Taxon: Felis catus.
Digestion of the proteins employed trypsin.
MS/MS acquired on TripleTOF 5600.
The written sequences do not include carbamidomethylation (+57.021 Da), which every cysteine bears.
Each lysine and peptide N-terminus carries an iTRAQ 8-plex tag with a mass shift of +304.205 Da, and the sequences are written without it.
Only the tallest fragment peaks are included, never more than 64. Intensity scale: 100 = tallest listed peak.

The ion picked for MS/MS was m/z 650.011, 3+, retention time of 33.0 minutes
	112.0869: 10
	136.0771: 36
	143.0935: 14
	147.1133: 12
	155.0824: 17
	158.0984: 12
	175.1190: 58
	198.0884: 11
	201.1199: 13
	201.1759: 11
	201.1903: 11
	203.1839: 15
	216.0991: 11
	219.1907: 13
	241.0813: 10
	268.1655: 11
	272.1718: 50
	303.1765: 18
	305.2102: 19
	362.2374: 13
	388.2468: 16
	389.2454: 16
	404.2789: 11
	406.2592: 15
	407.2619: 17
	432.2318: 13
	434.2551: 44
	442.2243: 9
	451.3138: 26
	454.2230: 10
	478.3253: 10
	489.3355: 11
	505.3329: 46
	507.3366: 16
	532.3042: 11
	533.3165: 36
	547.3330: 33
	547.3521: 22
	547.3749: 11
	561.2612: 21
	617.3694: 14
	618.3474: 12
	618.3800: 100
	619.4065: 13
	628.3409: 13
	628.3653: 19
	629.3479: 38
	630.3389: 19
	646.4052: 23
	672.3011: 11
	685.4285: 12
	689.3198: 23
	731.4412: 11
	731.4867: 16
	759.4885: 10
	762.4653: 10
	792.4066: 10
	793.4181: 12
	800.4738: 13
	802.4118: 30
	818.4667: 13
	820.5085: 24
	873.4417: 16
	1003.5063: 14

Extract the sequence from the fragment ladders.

The uncharged mass of the precursor at m/z 650.011 (3+) is 1947.011 Da.

Reading the y ions from the C-terminus, with water plus a proton (19.018) as the start:
y1 175.1190: +156.1012 = R
y2 303.1765: +128.0575 = Q
y4 561.2612: +258.0847 = a mass that would fit E + E
y5 689.3198: +128.0586 = Q
y6 802.4118: +113.0920 = L/I
y7 873.4417: +71.0299 = A
Step from the last y ion to MH+: 1074.58 = residues not identified by this step

From the N-terminus, the b series, with one proton (1.007) as its origin:
b1 434.2551: +433.2478 = E with the terminal +304.21
b2 547.3330: +113.0779 = L/I
b3 618.3800: +71.0470 = A

b 618.3800 plus y 873.4417 differs from the neutral mass plus two protons by 457.20 = residues not identified by this step

What the steps support is ELA<gap 457.20>ALQ<gap 258.0847>QR; they leave the rest open. Mass does not tell L from I, so L stands for either.

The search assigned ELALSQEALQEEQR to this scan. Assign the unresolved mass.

LSQE weighs 457.217, for the gap of 457.20.
EE weighs 258.085, for the gap of 258.0847.
Whole peptide: calculated 1947.022 Da, measured 1947.011.

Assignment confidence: 99%
Fragment assignments:
imm. R-NH3	112.0869
y1	175.1190
y2	303.1765
tag ion	305.2102
a1	406.2592
b1	434.2551
b2	547.3330
y4	561.2612
b3	618.3800
y5-NH3	672.3011
y5	689.3198
b5-H2O	800.4738
y6	802.4118
y7	873.4417